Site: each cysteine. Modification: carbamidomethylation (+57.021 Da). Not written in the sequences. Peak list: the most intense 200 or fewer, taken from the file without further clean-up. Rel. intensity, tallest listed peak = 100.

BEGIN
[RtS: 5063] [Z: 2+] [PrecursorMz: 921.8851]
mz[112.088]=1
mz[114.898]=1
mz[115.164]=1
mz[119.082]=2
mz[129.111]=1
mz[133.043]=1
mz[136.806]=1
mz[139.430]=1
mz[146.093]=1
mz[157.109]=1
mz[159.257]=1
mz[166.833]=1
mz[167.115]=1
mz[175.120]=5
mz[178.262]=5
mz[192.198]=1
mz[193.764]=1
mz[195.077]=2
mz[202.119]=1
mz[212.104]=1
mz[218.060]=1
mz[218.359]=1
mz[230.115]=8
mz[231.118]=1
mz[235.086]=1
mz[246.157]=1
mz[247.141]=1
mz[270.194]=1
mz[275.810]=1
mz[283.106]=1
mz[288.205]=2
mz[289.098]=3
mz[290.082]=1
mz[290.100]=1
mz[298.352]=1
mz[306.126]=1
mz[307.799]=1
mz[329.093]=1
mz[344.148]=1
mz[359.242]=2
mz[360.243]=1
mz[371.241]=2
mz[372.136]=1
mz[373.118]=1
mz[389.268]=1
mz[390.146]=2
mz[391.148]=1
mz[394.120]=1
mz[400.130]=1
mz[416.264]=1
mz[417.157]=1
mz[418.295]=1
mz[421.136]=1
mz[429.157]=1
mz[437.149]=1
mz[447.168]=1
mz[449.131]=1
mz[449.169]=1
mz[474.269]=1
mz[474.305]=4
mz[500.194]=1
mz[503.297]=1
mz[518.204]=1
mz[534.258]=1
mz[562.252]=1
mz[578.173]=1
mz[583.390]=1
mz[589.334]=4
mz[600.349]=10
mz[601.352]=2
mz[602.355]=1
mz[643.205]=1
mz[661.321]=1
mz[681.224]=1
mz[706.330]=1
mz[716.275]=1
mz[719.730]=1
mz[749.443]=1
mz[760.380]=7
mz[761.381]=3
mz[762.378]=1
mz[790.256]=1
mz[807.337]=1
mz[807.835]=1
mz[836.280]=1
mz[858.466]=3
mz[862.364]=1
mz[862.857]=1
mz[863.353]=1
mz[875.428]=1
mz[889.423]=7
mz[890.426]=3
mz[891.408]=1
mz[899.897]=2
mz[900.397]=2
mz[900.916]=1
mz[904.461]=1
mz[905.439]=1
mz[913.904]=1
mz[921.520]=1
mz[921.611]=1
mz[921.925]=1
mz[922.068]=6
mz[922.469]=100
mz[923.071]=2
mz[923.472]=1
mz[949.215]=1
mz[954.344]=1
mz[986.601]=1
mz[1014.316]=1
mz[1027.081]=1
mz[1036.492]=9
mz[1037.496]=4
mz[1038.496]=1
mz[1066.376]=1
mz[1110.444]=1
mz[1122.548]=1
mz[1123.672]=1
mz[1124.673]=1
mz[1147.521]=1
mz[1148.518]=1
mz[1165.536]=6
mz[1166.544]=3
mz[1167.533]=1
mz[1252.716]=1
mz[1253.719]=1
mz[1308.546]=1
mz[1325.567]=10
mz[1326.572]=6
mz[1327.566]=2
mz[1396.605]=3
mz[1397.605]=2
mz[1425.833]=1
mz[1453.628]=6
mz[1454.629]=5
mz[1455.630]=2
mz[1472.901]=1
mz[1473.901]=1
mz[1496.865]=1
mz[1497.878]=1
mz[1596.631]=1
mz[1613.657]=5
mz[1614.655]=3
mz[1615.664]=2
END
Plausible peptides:
- TQCGACEFECPSGAIR | 0.99
Mods: only the fixed ones; Calculated monoisotopic mass: 1841.7495 Da; Backbone bonds with an ion: 14 of 15; Taxon: Rhizobium etli; Cleavage: one end was not made by the enzyme; Residues whose order the peaks leave open: T1-Q2
Peaks accounted for: y1 (175.12), y2 (288.21), y3 (359.24), y4 (416.26), y5 (503.30), y6 (600.35), y7 (760.38), y8 (889.42), y9 (1036.49), y10 (1165.54), y11 (1325.57), y12 (1396.61), y13 (1453.63), y14 (1613.66), y14++ (807.34), b2 (230.12), b3 (390.15), b4 (447.17), b5 (518.20), b8 (954.34), y1-H2O (157.11), y2-H2O (270.19), y10-H2O (1147.52), y11-NH3 (1308.55), y14-NH3 (1596.63), y15-H2O++ (862.36), b2-H2O (212.10), b3-H2O (372.14), b3-NH3 (373.12), b4-H2O (429.16), b5-H2O (500.19), b7-NH3 (790.26), a2 (202.12), int CG (218.06), int QC (289.10), int CE (290.08), int QCGA (417.16), int CEF (437.15), int CGAC (449.13), Imm-R-NH3 (112.09), Imm-C(cam) (133.04), b2 isotope (231.12), int QC isotope (290.10), y3 isotope (360.24), b3 isotope (391.15), y6 isotope (601.35), y6 2nd isotope (602.36), y7 isotope (761.38), y7 2nd isotope (762.38), y8 isotope (890.43), y9 isotope (1037.50), y9 2nd isotope (1038.50), y10-H2O isotope (1148.52), y10 isotope (1166.54), y11 isotope (1326.57), y11 2nd isotope (1327.57), y12 isotope (1397.61), y13 isotope (1454.63), y13 2nd isotope (1455.63), y14 isotope (1614.66), y14 2nd isotope (1615.66)

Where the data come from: The sample was obtained from Rhizobium etli CFN 42. Recorded for this sample: strain: CFN42; material: bacteroids from root nodules; setting: symbiosis with Phaseolus vulgaris; time: 18 days post-inoculation. Protein cleavage by trypsin. Run on LTQ, fragmented with HCD.